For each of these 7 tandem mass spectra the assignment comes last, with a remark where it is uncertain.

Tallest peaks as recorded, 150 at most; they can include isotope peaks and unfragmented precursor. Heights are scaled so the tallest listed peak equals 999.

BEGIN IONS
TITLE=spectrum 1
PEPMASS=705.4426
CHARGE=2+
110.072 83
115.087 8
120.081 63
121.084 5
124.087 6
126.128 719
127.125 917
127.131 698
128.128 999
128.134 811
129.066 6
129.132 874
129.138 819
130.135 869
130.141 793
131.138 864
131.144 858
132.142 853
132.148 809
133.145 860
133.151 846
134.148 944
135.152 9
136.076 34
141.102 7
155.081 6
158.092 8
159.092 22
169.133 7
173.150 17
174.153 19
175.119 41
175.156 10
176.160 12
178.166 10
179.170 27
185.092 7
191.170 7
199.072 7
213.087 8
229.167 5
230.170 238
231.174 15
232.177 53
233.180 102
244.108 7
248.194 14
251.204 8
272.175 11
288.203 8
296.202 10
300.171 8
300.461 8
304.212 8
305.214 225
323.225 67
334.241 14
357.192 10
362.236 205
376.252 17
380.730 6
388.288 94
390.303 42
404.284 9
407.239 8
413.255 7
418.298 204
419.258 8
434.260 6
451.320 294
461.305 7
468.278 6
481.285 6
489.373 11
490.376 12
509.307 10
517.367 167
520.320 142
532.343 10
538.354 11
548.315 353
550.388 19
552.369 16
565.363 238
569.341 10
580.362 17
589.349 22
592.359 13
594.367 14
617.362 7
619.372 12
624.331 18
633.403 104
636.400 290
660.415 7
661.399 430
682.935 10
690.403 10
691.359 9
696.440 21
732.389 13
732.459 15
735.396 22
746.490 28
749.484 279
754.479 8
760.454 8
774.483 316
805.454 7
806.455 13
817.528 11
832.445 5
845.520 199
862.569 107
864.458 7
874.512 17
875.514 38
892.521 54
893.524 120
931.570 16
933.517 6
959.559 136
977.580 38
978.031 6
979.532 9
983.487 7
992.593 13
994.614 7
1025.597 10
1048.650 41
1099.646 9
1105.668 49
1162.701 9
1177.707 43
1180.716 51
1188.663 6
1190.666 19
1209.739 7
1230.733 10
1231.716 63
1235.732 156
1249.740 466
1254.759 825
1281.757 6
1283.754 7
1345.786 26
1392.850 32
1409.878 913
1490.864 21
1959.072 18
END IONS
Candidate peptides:
- [TMTpro]-GWILANK[TMTpro] - 0.95
Matched intensity: 82%; Bonds covered: 6 of 6; From protein: Sorting nexin-17 (SNX17, A0A9F2QA49); Protein's organism: Python bivittatus; Residues whose order the peaks leave open: none
Explained peaks: 451.320 (y1), 565.363 (y2), 636.400 (y3), 749.484 (y4), 862.569 (y5), 1048.650 (y6), 362.236 (b1), 548.315 (b2), 661.399 (b3), 774.483 (b4), 845.520 (b5), 959.559 (b6), 619.372 (y3-NH3), 732.459 (y4-NH3), 334.241 (a1), 520.320 (a2), 633.403 (a3), 746.490 (a4), 817.528 (a5), 931.570 (a6), 696.440 (precursor-H2O++), 1409.878 (precursor), 413.255 (internal WIL), 159.092 (imm(W)), 305.214 (whole tag), 126.128 (tag reporter), 127.125 (tag reporter), 127.131 (tag reporter), 128.128 (tag reporter), 128.134 (tag reporter), 129.132 (tag reporter), 129.138 (tag reporter), 130.135 (tag reporter), 130.141 (tag reporter), 131.138 (tag reporter), 131.144 (tag reporter), 132.142 (tag reporter), 132.148 (tag reporter), 133.145 (tag reporter), 133.151 (tag reporter), 134.148 (tag reporter), 135.152 (tag reporter)

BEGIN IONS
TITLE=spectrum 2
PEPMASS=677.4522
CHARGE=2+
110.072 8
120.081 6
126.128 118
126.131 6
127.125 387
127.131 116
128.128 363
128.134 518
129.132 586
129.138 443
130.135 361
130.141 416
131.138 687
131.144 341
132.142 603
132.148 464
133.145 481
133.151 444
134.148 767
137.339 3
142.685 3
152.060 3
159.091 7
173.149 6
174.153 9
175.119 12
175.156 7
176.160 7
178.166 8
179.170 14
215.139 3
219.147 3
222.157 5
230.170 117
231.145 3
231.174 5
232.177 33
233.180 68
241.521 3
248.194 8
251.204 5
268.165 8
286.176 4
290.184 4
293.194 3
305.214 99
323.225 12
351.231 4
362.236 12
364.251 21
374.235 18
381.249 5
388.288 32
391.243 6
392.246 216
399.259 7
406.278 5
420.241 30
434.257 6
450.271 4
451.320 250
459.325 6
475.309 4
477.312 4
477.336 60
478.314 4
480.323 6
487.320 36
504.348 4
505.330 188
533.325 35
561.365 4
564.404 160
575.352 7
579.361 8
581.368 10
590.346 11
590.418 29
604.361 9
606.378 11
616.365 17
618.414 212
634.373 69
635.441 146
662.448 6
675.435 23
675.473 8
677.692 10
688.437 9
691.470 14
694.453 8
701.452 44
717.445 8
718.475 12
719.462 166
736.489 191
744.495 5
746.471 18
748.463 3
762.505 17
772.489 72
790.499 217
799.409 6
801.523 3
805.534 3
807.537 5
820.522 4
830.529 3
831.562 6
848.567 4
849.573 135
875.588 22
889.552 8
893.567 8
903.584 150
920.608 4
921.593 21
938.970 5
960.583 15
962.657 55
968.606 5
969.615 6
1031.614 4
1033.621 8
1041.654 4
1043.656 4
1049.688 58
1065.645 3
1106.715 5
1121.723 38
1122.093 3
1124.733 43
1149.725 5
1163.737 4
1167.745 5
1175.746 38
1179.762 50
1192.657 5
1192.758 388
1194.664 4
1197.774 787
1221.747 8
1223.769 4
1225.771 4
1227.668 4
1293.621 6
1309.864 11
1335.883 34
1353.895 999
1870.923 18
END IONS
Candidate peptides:
- [TMTpro]-SILTALK[TMTpro] - 0.90
- [TMTpro]-SIITAIK[TMTpro] - 0.10
Mass alone cannot separate the I and L versions.
Matched intensity: 81%; Bonds covered: 6 of 6; Residues whose order the peaks leave open: none
Explained peaks, taking the likeliest candidate: 451.320 (y1), 564.404 (y2), 635.441 (y3), 736.489 (y4), 849.573 (y5), 962.657 (y6), 392.246 (b1), 505.330 (b2), 618.414 (b3), 719.462 (b4), 790.499 (b5), 903.584 (b6), 718.475 (y4-H2O), 831.562 (y5-H2O), 487.320 (b2-H2O), 701.452 (b4-H2O), 772.489 (b5-H2O), 364.251 (a1), 477.336 (a2), 590.418 (a3), 691.470 (a4), 762.505 (a5), 875.588 (a6), 1353.895 (precursor), 215.139 (internal LT), 268.165 (internal LTA-H2O), 286.176 (internal LTA), 399.259 (internal ILTA), 305.214 (whole tag), 126.128 (tag reporter), 126.131 (tag reporter), 127.125 (tag reporter), 127.131 (tag reporter), 128.128 (tag reporter), 128.134 (tag reporter), 129.132 (tag reporter), 129.138 (tag reporter), 130.135 (tag reporter), 130.141 (tag reporter), 131.138 (tag reporter), 131.144 (tag reporter), 132.142 (tag reporter), 132.148 (tag reporter), 133.145 (tag reporter), 133.151 (tag reporter), 134.148 (tag reporter)

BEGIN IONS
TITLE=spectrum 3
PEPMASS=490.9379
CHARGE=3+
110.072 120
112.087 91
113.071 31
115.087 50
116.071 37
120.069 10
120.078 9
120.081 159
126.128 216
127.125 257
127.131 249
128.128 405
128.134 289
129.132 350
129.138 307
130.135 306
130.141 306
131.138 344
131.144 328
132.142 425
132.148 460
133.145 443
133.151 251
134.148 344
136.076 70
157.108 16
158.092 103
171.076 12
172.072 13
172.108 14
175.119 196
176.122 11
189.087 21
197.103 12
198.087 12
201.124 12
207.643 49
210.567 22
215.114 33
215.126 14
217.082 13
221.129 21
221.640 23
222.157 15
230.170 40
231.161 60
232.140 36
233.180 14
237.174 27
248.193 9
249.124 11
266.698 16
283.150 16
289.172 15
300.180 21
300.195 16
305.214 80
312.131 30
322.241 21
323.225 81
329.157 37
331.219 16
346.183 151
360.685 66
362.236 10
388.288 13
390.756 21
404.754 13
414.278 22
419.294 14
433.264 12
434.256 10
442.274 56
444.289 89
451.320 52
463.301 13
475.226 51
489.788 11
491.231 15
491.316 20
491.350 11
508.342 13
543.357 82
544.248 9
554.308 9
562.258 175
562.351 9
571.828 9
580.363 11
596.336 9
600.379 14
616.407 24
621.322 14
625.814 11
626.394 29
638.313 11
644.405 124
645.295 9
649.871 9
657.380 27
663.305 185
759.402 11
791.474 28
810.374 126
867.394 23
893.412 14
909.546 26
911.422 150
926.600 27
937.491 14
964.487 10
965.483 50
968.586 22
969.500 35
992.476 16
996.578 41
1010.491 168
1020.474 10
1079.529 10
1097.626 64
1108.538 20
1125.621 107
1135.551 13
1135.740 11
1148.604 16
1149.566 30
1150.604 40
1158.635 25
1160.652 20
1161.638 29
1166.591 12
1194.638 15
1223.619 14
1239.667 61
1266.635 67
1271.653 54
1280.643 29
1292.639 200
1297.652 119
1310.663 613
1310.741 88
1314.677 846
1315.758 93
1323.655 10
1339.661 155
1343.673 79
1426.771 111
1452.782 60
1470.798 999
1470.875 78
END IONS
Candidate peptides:
- [TMTpro]-RVTFTSENGR - 0.99
Matched intensity: 66%; Bonds covered: 9 of 9; From protein: Basement membrane-specific heparan sulfate proteoglycan core protein (HSPG2, A0A9F5JAX4); Protein's organism: Python bivittatus; Residues whose order the peaks leave open: none
Explained peaks: 175.119 (y1), 232.140 (y2), 346.183 (y3), 475.226 (y4), 562.258 (y5), 663.305 (y6), 810.374 (y7), 911.422 (y8), 1010.491 (y9), 231.161 (b1++), 331.219 (b3++), 404.754 (b4++), 909.546 (b5), 996.578 (b6), 1125.621 (b7), 1239.667 (b8), 157.108 (y1-H2O), 158.092 (y1-NH3), 215.114 (y2-NH3), 329.157 (y3-NH3), 544.248 (y5-H2O), 645.295 (y6-H2O), 893.412 (y8-H2O), 992.476 (y9-H2O), 543.357 (b2-NH3), 644.405 (b3-NH3), 791.474 (b4-NH3), 554.308 (b7-H2O++), 968.586 (a6), 1097.626 (a7), 1470.798 (precursor), 112.087 (imm(R-NH3)), 120.081 (imm(F)), 305.214 (whole tag), 126.128 (tag reporter), 127.125 (tag reporter), 127.131 (tag reporter), 128.128 (tag reporter), 128.134 (tag reporter), 129.132 (tag reporter), 129.138 (tag reporter), 130.135 (tag reporter), 130.141 (tag reporter), 131.138 (tag reporter), 131.144 (tag reporter), 132.142 (tag reporter), 132.148 (tag reporter), 133.145 (tag reporter), 133.151 (tag reporter), 134.148 (tag reporter), 176.122 (y1 13C)

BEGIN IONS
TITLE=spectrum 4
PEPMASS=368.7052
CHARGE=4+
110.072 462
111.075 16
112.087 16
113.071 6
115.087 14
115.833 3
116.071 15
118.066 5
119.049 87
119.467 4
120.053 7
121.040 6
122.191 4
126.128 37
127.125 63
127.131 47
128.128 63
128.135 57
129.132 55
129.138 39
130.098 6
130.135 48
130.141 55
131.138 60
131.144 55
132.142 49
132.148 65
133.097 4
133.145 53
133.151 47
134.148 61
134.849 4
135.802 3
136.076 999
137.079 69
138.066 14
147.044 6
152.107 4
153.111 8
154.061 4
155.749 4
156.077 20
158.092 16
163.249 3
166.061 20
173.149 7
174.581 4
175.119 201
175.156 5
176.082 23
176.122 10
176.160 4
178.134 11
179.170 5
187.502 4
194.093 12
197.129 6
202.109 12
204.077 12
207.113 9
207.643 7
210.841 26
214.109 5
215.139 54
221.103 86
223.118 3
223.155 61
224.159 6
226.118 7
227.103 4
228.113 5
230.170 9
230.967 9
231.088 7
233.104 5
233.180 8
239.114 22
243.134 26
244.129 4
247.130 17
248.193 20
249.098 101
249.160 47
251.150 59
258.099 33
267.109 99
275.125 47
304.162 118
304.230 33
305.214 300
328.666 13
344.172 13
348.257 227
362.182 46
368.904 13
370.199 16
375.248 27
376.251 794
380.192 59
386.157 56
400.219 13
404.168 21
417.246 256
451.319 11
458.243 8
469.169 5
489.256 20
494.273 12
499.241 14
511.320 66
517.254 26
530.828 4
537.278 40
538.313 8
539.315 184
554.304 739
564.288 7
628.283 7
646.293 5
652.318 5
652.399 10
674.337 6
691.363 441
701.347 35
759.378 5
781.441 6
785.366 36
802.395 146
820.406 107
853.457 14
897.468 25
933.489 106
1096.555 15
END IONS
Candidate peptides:
- [TMTpro]-AYLEHHIER - 0.99
Matched intensity: 88%; Bonds covered: 8 of 8; From protein: Nuclear pore complex protein Nup85 (NUP85, A0A9F2R2U9); Protein's organism: Python bivittatus; Residues whose order the peaks leave open: none
Explained peaks: 175.119 (y1), 304.162 (y2), 417.246 (y3), 554.304 (y4), 691.363 (y5), 820.406 (y6), 933.489 (y7), 1096.555 (y8), 376.251 (b1), 539.315 (b2), 652.399 (b3), 781.441 (b4), 158.092 (y1-NH3), 400.219 (y3-NH3), 537.278 (y4-NH3), 674.337 (y5-NH3), 802.395 (y6-H2O), 458.243 (y7-H2O++), 348.257 (a1), 511.320 (a2), 215.139 (internal LE-CO), 223.155 (internal HI-CO), 239.114 (internal EH-CO), 243.134 (internal LE), 247.130 (internal HH-CO), 249.098 (internal EH-H2O), 251.150 (internal HI), 267.109 (internal EH), 275.125 (internal HH), 362.182 (internal LEH-H2O), 380.192 (internal LEH), 386.157 (internal EHH-H2O), 404.168 (internal EHH), 517.254 (internal LEHH), 110.072 (imm(H)), 112.087 (imm(R-NH3)), 136.076 (imm(Y)), 305.214 (whole tag), 126.128 (tag reporter), 127.125 (tag reporter), 127.131 (tag reporter), 128.128 (tag reporter), 128.135 (tag reporter), 129.132 (tag reporter), 129.138 (tag reporter), 130.135 (tag reporter), 130.141 (tag reporter), 131.138 (tag reporter), 131.144 (tag reporter), 132.142 (tag reporter), 132.148 (tag reporter), 133.145 (tag reporter), 133.151 (tag reporter), 134.148 (tag reporter), 111.075 (imm(H) 13C), 137.079 (imm(Y) 13C), 176.122 (y1 13C), 224.159 (internal HI-CO 13C)

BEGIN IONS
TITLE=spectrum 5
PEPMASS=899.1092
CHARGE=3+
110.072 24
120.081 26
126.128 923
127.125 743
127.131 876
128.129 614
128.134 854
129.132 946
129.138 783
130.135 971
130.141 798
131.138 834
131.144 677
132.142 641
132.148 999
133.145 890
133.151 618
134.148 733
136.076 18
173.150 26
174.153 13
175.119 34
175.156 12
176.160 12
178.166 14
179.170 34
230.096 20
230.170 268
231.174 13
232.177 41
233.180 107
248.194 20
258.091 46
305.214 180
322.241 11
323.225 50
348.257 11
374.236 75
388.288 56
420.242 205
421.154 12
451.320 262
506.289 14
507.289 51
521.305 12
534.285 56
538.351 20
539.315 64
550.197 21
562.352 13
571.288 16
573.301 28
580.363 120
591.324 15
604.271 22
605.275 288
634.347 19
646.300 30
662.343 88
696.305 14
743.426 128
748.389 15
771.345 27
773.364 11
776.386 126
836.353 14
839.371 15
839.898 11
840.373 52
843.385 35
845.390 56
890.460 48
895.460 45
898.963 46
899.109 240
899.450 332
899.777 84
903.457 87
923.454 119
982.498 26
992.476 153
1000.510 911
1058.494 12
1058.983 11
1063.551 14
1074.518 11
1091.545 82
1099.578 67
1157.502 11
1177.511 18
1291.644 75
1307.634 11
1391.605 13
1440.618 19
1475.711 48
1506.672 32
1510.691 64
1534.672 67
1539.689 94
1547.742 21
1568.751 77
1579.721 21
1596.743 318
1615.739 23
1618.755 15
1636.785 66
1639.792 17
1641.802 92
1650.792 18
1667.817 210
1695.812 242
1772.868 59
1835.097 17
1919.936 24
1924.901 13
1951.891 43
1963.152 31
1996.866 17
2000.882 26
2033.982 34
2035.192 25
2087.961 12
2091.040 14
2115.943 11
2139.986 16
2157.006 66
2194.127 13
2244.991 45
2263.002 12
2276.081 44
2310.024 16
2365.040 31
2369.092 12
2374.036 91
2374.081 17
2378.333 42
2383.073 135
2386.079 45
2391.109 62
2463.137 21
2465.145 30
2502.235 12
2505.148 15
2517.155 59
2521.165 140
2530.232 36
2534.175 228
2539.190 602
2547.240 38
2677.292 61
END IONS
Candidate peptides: no peptide assigned

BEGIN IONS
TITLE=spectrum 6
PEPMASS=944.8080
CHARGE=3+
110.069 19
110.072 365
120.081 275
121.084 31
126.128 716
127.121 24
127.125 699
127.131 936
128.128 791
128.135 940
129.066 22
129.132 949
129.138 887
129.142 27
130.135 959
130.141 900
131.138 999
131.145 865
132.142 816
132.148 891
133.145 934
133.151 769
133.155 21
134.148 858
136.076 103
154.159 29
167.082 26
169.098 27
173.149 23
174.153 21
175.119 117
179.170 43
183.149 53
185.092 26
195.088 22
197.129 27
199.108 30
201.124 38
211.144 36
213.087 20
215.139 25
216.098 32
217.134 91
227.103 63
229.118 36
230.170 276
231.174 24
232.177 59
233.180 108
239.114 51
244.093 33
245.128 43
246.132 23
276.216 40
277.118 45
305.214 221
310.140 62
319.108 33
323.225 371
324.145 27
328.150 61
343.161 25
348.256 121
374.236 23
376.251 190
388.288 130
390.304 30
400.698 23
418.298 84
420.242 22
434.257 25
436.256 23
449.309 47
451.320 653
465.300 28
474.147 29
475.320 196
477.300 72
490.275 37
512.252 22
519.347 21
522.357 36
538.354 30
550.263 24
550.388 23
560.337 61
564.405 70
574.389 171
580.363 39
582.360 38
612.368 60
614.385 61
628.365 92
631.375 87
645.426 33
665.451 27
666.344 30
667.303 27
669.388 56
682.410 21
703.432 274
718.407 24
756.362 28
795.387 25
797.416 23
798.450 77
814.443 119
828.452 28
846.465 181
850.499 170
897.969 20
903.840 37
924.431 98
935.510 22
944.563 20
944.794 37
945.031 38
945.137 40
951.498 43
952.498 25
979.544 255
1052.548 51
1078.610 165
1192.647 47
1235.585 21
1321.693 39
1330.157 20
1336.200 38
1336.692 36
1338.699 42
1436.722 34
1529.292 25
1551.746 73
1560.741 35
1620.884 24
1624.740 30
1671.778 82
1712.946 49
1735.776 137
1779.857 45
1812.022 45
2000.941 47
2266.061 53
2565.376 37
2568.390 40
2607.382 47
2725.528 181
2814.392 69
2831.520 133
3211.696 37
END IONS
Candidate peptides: unidentified

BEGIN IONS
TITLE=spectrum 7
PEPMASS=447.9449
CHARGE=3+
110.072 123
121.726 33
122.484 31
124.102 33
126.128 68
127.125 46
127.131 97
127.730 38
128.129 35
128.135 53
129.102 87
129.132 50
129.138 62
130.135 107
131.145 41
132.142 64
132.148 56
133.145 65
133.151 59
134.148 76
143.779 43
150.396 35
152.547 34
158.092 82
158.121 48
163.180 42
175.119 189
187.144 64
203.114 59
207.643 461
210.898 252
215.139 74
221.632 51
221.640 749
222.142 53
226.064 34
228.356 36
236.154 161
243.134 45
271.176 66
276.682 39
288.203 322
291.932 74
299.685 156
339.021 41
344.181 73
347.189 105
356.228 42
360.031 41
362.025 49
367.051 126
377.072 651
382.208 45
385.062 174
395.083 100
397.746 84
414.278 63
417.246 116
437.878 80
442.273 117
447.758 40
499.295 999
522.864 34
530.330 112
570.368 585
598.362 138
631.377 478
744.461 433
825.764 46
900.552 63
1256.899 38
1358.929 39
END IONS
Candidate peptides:
- [TMTpro]-HGVLTLEIR - 0.98
Matched intensity: 66%; Bonds covered: 8 of 8; From protein: Myosin-binding protein C, cardiac-type (LOC103059827, A0A9F2QZM3); Protein's organism: Python bivittatus; Residues whose order the peaks leave open: none
Explained peaks: 175.119 (y1), 288.203 (y2), 417.246 (y3), 530.330 (y4), 631.377 (y5), 744.461 (y6), 900.552 (y8), 442.273 (b1), 221.640 (b1++), 499.295 (b2), 598.362 (b3), 299.685 (b3++), 356.228 (b4++), 158.092 (y1-NH3), 271.176 (y2-NH3), 397.746 (b5-H2O++), 414.278 (a1), 570.368 (a3), 187.144 (internal LT-CO), 215.139 (internal LT), 243.134 (internal LE), 344.181 (internal TLE), 110.072 (imm(H)), 126.128 (tag reporter), 127.125 (tag reporter), 127.131 (tag reporter), 128.129 (tag reporter), 128.135 (tag reporter), 129.132 (tag reporter), 129.138 (tag reporter), 130.135 (tag reporter), 131.145 (tag reporter), 132.142 (tag reporter), 132.148 (tag reporter), 133.145 (tag reporter), 133.151 (tag reporter), 134.148 (tag reporter), 222.142 (b1++ 13C)

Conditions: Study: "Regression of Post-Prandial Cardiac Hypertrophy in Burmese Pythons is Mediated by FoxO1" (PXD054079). The biological source of the sample is Python bivittatus. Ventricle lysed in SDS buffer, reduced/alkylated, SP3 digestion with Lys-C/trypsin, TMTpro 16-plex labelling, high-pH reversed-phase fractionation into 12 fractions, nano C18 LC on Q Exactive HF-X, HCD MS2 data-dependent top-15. Proteins were subjected to digestion with trypsin. These spectra were measured on Q Exactive HF-X. Note that fragments of known charge are reported as if singly charged.